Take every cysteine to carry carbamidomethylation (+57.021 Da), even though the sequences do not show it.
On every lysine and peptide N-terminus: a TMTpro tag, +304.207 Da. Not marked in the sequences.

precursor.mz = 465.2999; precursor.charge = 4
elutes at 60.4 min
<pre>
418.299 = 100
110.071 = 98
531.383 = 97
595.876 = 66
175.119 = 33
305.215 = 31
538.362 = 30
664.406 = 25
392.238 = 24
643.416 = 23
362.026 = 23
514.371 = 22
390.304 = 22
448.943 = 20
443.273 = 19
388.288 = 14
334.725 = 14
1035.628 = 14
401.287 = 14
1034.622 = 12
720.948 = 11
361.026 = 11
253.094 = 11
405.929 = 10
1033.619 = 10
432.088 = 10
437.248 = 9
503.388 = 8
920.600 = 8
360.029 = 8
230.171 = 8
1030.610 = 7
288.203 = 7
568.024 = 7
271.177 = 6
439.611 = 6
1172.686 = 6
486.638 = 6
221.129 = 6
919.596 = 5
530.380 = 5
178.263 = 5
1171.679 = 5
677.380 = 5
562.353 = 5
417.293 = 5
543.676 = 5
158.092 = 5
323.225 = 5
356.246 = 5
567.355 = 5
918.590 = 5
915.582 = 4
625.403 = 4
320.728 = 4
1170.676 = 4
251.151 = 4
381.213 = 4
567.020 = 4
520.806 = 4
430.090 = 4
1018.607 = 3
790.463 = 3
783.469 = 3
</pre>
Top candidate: LLHDKELLLR
Confidence: 0.99
Close rivals: none
Modified residues: only the fixed ones
Elemental formula: C73[13C]14H150N18[15N]4O21
Error: +0.4 ppm
Intensity explained: 75%
Backbone bonds with an ion: 9 of 9
Protein match: NAD-dependent protein deacetylase sirtuin-3 (Sirt3, Q8R104)
Residues: 150-159
Organism: Mus musculus
Observed mass: 1857.170 Da
Stretches of unproven order: none
Matched peaks:
* 110.07 = immonium H
* 158.09 = y1-NH3
* 175.12 = y1
* 251.15 = internal-LH
* 253.09 = internal-HD
* 271.18 = y2-NH3
* 288.20 = y2
* 305.22 = tag ion
* 334.73 = b3^2
* 390.30 = a1
* 392.24 = b4^2
* 401.29 = y3
* 405.93 = b5^3
* 418.30 = b1
* 443.27 = y8^3
* 448.94 = b6^3
* 486.64 = b7^3
* 503.39 = a2
* 514.37 = y4
* 531.38 = b2
* 538.36 = y6^2
* 562.35 = internal-KE
* 595.88 = y7^2
* 625.40 = y5-H2O
* 643.42 = y5
* 664.41 = y8^2
* 677.38 = internal-DKE
* 720.95 = y9^2
* 783.47 = b4
* 790.46 = internal-DKEL

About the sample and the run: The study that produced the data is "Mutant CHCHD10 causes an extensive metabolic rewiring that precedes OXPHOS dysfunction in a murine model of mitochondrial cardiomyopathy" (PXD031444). The biological material was derived from Mus musculus. Recorded for this sample: material: heart. Digestion of the proteins employed trypsin. Acquisition details: instrument Orbitrap Fusion Lumos, fragmentation HCD.